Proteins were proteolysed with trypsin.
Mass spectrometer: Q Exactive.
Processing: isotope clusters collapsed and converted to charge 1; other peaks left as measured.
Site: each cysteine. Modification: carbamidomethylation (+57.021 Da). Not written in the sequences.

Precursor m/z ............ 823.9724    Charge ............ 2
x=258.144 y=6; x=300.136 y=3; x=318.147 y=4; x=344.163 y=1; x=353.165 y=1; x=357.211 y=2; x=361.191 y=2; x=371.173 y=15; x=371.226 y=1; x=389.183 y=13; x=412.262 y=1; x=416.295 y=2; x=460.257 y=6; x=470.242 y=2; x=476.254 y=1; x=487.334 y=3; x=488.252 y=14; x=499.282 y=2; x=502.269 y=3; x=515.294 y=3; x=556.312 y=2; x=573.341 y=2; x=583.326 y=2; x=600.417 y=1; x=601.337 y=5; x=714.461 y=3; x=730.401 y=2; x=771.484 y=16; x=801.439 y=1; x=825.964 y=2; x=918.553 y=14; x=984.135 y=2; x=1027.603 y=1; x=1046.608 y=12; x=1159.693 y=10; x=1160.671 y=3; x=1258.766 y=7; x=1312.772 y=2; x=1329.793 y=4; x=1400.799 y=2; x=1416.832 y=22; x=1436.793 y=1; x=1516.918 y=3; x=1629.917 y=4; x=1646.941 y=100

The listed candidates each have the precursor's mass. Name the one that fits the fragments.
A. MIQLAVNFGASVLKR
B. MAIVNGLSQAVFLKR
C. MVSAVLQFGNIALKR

MVSAVLQFGNIALKR, choice C. Matched ions (b and y): 1 for A, 1 for B and 15 for C.

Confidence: 0.99
Peak annotations: 416.295 -> y3+, 487.334 -> y4+, 600.417 -> y5+, 714.461 -> y6+, 771.484 -> y7+, 918.553 -> y8+, 1046.608 -> y9+, 1159.693 -> y10+, 1258.766 -> y11+, 1329.793 -> y12+, 1416.832 -> y13+, 318.147 -> b3+, 389.183 -> b4+, 488.252 -> b5+, 601.337 -> b6+, 515.294 -> y9-NH3++, 1312.772 -> y12-NH3+, 300.136 -> b3-H2O+, 371.173 -> b4-H2O+, 470.242 -> b5-H2O+, 583.326 -> b6-H2O+, 361.191 -> a4+, 460.257 -> a5+, 573.341 -> a6+, 1646.941 -> parent+, 258.144 -> internal VSA, 357.211 -> internal VSAV, 371.226 -> internal SAVL